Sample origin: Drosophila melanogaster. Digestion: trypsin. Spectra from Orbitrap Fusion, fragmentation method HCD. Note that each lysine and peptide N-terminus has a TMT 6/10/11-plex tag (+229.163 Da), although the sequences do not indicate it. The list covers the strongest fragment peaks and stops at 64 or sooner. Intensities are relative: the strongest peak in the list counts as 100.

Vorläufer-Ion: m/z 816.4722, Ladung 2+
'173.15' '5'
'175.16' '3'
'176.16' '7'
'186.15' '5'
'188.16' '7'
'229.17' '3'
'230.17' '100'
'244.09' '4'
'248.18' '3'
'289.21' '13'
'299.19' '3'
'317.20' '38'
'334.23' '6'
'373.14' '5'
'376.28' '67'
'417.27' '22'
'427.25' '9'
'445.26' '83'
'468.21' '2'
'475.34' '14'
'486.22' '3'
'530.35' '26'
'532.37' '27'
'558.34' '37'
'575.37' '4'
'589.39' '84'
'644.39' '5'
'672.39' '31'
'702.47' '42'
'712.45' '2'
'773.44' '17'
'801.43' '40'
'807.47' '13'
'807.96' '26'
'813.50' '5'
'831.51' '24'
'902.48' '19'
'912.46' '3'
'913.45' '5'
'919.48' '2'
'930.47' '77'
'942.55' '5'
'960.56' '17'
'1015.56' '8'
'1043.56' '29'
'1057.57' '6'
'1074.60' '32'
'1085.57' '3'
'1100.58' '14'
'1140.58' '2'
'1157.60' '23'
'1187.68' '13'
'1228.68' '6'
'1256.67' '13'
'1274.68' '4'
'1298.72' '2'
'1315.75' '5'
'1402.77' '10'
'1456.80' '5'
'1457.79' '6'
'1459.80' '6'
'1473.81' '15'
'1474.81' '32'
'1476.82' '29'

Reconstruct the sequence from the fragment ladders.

The precursor, m/z 816.4722 with charge state 2+, has neutral mass 1630.930 Da.

Start at 19.018 (water plus a proton) and follow the y series from the C-terminus:
y1 376.28: +357.26 = K(+229.16)
y2 475.34: +99.06 = V
y3 532.37: +57.03 = G
y4 589.39: +57.02 = G
y5 702.47: +113.08 = L/I
y6 831.51: +129.04 = E
y7 960.56: +129.05 = E
y8 1074.60: +114.04 = N
y9 1187.68: +113.08 = L/I
y10 1315.75: +128.07 = Q
Interval from the last y ion to the full peptide (MH+): 316.19 = S with the terminal +229.16

The b series is read from the N-terminus and starts from a proton (1.007):
b1 317.20: +316.19 = S with the terminal +229.16
b2 445.26: +128.06 = Q
b3 558.34: +113.08 = L/I
b4 672.39: +114.05 = N
b5 801.43: +129.04 = E
b6 930.47: +129.04 = E
b7 1043.56: +113.09 = L/I
b8 1100.58: +57.02 = G
b9 1157.60: +57.02 = G
b10 1256.67: +99.07 = V
MH+ minus water minus the last b ion: 357.26 = K(+229.16)

We match the spectrum to SQINEEIGGVK, calculated mass 1630.930 Da. The steps do not tell L from I, so the letters chosen there are not shown by the ladders.

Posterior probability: 99%
Marked peaks: 230.17 -> intact tag, 244.09 -> int NE, 289.21 -> a1, 317.20 -> b1, 373.14 -> int NEE, 376.28 -> y1, 417.27 -> a2, 427.25 -> b2-H2O, 445.26 -> b2, 475.34 -> y2, 486.22 -> int INEE, 530.35 -> a3, 532.37 -> y3, 558.34 -> b3, 589.39 -> y4, 644.39 -> a4, 672.39 -> b4, 702.47 -> y5, 773.44 -> a5, 801.43 -> b5, 807.47 -> p-H2O²⁺, 807.96 -> p-NH3²⁺, 813.50 -> y6-H2O, 831.51 -> y6, 902.48 -> a6, 912.46 -> b6-H2O, 913.45 -> b6-NH3, 930.47 -> b6, 942.55 -> y7-H2O, 960.56 -> y7, 1015.56 -> a7, 1043.56 -> b7, 1057.57 -> y8-NH3, 1074.60 -> y8, 1100.58 -> b8, 1140.58 -> b9-NH3, 1157.60 -> b9, 1187.68 -> y9, 1228.68 -> a10, 1256.67 -> b10, 1298.72 -> y10-NH3, 1315.75 -> y10